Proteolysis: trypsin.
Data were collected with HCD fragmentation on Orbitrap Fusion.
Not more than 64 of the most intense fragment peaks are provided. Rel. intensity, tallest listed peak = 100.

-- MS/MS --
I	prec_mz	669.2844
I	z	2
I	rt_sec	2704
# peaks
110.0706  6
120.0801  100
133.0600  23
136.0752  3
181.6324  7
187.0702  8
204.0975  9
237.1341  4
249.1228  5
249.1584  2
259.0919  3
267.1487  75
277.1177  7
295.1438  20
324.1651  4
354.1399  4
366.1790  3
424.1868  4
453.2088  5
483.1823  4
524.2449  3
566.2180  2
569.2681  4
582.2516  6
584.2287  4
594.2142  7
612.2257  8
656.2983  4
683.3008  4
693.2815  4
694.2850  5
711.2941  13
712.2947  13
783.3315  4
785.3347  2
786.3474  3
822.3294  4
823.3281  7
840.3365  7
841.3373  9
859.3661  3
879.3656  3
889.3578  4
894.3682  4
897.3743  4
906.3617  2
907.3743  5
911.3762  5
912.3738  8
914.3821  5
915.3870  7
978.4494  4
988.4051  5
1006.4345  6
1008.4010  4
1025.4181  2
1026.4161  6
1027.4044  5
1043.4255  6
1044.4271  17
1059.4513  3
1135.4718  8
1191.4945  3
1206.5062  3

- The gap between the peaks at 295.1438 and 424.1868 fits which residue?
  The residue mass of glutamate (E) is 129.0426, which matches the gap of 129.0430.

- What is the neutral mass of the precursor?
  Mass (neutral) 1336.554 Da, computed as (m/z − 1.00728) × 2.

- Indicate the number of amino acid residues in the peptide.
  11 amino acid residues.

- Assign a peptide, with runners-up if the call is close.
  FFEEESHVEAN
Conf.: 0.99

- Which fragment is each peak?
  y1 = 133.0600; y2 = 204.0975; y5 = 569.2681; y6 = 656.2983; y7 = 785.3347; y8 = 914.3821; y9 = 1043.4255; b2 = 295.1438; b3 = 424.1868; b7 = 906.3617; y2-NH3 = 187.0702; y9-H2O = 1025.4181; a2 = 267.1487; int HV = 237.1341; int FE-CO = 249.1228; int EE = 259.0919; int FE = 277.1177; int SHV = 324.1651; int ESH = 354.1399; int HVE = 366.1790; int ESHV = 453.2088; int EESH = 483.1823; imm. H = 110.0706; imm. F = 120.0801